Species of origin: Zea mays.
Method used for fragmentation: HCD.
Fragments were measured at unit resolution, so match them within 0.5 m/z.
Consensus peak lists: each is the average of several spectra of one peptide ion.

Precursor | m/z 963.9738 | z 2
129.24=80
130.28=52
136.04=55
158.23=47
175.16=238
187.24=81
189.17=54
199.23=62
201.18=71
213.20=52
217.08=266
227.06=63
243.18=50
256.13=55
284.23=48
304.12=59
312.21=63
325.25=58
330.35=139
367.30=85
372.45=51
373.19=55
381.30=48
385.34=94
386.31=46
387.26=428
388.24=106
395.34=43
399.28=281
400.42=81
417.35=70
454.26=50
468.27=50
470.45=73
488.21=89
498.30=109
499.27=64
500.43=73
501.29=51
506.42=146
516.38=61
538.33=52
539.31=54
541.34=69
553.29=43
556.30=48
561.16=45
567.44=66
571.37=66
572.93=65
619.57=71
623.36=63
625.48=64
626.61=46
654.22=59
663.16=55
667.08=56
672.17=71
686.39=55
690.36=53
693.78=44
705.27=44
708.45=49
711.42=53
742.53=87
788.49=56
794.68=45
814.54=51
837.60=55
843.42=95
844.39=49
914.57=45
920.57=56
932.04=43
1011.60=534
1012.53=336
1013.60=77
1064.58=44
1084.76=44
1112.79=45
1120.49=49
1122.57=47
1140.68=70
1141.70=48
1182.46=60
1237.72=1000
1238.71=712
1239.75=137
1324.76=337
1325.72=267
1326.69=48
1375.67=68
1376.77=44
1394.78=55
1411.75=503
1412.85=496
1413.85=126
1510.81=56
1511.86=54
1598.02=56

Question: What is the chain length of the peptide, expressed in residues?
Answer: It has 19 residues.

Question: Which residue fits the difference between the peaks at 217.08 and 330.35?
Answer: The distance between the peaks is 113.27, which fits the residue mass of leucine or isoleucine (L/I), 113.08.

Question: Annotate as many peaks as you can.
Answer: 175.16: y1, 387.26: y3, 500.43: y4, 571.37: y5, 742.53: y7, 843.42: y8, 914.57: y9, 1011.60: y10, 506.42: y10 2+, 1140.68: y11, 1237.72: y12, 1324.76: y13, 1411.75: y14, 1510.81: y15, 920.57: y18 2+, 217.08: b2, 330.35: b3, 417.35: b4, 516.38: b5, 690.36: b7, 158.23: y1-NH3, 553.29: y5-H2O, 1122.57: y11-H2O, 1394.78: y14-NH3, 199.23: b2-H2O, 312.21: b3-H2O, 399.28: b4-H2O, 498.30: b5-H2O, 189.17: a2, 488.21: a5, 388.24: y3 13C, 400.42: b4-H2O 13C, 844.39: y8 13C, 1012.53: y10 13C, 1141.70: y11 13C, 1238.71: y12 13C, 1325.72: y13 13C, 1412.85: y14 13C, 1511.86: y15 13C

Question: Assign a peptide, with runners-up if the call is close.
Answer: SELSVSSPEPATGNALPDR
Match confidence: very high, 99%
Close rivals: none close

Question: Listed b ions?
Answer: b2, b3, b4, b5 and b7.

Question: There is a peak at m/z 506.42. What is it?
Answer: m/z 506.42 = y10 2+; the last 10 residues (PATGNALPDR), charge 2+.

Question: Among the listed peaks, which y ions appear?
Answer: y1, y3, y4, y5, y7, y8, y9, y10, y11, y12, y13, y14, y15 and y18.

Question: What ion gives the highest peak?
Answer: That's y12 at m/z 1237.72, in other words the last 12 residues (PEPATGNALPDR), charge 1+.